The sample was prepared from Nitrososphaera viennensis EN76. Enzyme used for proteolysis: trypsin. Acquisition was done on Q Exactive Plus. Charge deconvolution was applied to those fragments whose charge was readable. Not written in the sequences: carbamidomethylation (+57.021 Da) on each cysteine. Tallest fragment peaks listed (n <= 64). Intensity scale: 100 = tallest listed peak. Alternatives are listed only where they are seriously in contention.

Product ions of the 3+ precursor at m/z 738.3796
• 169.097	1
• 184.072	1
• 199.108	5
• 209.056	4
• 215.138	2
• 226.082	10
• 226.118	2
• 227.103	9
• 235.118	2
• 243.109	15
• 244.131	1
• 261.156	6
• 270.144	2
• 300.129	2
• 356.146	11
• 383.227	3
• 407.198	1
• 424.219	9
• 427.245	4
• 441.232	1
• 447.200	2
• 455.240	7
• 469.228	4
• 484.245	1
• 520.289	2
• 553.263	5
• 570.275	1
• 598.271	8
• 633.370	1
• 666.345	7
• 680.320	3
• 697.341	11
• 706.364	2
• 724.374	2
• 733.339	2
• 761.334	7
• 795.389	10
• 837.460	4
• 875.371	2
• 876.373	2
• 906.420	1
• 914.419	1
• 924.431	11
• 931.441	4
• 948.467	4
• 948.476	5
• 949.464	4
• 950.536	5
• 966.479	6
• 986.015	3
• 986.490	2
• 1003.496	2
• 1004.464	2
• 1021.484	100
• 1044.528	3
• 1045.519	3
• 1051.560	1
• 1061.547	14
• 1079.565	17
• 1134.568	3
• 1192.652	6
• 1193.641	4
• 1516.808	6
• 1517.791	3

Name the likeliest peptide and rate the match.
NQGFIHPATLIPEELEYNK
Confidence: 99%
Alternatives: none close

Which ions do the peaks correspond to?
ion	m/z
y2	261.16
y3	424.22
y4	553.26
y5	666.35
y6	795.39
y7	924.43
y8	1021.48
y9	1134.57
y17 2+	986.02
b2	243.11
b3	300.13
b4	447.20
b6	697.34
b9	966.48
b10	1079.57
b11	1192.65
y2-NH3	244.13
y7-H2O	906.42
y8-NH3	1004.46
b2-NH3	226.08
b6-NH3	680.32
b9-H2O	948.47
b10-H2O	1061.55
internal PA	169.10
internal PE-CO	199.11
internal TL	215.14
internal PE	227.10
internal HP	235.12
internal PAT	270.14
internal PEE	356.15
internal PATL	383.23
internal GFIH	455.24
internal IPEE	469.23
internal PEELE	598.27
internal PEELEY	761.33
b9-H2O 13C	949.46

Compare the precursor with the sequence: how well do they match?
The theoretical m/z is 738.3794, which gives an error of +0.2 ppm.